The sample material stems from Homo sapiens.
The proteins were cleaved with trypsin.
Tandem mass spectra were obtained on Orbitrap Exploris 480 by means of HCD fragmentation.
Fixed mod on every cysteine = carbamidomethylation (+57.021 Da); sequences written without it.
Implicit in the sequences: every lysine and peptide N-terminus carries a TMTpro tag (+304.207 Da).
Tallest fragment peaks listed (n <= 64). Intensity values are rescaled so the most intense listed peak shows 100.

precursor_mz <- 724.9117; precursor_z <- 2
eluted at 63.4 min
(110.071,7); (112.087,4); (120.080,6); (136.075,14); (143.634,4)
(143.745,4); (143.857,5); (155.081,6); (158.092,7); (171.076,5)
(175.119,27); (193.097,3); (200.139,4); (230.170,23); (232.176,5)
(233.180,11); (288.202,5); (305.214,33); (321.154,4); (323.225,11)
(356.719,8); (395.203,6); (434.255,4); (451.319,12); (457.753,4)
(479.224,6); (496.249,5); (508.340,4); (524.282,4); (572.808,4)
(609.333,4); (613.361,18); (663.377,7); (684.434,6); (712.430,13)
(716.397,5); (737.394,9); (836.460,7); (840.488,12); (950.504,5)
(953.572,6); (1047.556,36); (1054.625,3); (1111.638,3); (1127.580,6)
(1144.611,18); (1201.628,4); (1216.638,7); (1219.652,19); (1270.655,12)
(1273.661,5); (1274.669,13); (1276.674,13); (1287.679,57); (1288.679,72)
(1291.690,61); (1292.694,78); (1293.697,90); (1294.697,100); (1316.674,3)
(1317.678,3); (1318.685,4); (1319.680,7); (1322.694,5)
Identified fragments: y1 +R 175.12 | y3 +GY 395.20 | y4 +T 496.25 | y5 +L 609.33 | y6 +Q 737.39 | y7 +V 836.46 | y8 +N 950.50 | y9 +P 1047.56 | y9²⁺ 524.28 | b3 +PPN 613.36 | b4 +V 712.43 | b5 +Q 840.49 | b6 +L 953.57 | b7 +T 1054.63 | b8 +G 1111.64 | y1-NH3 158.09 | y2-NH3 321.15 | y4-NH3 479.22 | a4 684.43 | prec-NH3²⁺ 716.40 | Imm-R-NH3 112.09 | Imm-Y 136.08 | whole tag 305.21
First choice: PPNVQLTGYR (prob. 99%)
Formula: C59[13C]7H106N16[15N]2O18 | Monoisotopic mass: 1447.8108 Da | Precursor error: -1.3 ppm | Matched intensity: 25% | Protein: Fibronectin (FN1, P02751) | Species: Homo sapiens | Precursor neutral mass: 1447.809 Da | Order not fixed by the main ion series: none